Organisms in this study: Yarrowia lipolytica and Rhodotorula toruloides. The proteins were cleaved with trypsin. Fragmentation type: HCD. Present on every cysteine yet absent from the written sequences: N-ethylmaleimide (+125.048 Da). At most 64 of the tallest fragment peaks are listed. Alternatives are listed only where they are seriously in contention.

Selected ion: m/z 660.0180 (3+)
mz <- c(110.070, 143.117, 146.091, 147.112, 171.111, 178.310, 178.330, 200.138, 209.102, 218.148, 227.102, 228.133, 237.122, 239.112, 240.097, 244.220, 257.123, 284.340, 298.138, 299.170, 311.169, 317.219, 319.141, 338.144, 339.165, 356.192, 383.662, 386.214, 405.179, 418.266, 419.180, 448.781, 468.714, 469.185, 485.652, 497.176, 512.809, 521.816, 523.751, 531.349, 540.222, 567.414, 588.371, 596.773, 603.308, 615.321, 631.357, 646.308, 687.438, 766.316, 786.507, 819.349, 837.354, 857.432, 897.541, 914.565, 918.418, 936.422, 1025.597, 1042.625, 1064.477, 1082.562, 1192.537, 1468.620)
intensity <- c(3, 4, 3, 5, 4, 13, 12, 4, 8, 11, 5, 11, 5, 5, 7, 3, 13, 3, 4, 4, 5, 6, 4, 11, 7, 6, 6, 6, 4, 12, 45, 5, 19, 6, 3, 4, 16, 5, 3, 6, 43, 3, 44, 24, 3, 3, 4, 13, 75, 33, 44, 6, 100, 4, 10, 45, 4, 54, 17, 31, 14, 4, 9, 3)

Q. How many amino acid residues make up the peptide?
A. A total of 19 residues.

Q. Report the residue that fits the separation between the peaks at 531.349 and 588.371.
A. The match is glycine (G): gap 57.022, residue mass 57.021.

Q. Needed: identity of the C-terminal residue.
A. K, lysine.

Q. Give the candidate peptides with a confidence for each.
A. AHEMAPEAVQQVVGLTVAK
Est. probability: 0.99

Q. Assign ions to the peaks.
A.
- 147.11: y1
- 218.15: y2
- 317.22: y3
- 418.27: y4
- 531.35: y5
- 588.37: y6
- 687.44: y7
- 786.51: y8
- 914.57: y9
- 1042.63: y10
- 521.82: y10++
- 209.10: b2
- 338.14: b3
- 469.19: b4
- 540.22: b5
- 319.14: b6++
- 766.32: b7
- 383.66: b7++
- 837.35: b8
- 419.18: b8++
- 936.42: b9
- 468.71: b9++
- 1064.48: b10
- 1192.54: b11
- 596.77: b11++
- 646.31: b12++
- 200.14: y2-H2O
- 897.54: y9-NH3
- 448.78: y9-H2O++
- 1025.60: y10-NH3
- 512.81: y10-H2O++
- 819.35: b8-H2O
- 918.42: b9-H2O
- 143.12: int AV-CO
- 171.11: int AV
- 227.10: int PE
- 228.13: int VQ
- 257.12: int QQ
- 298.14: int APE
- 299.17: int AVQ
- 356.19: int VQQ
- 110.07: immonium H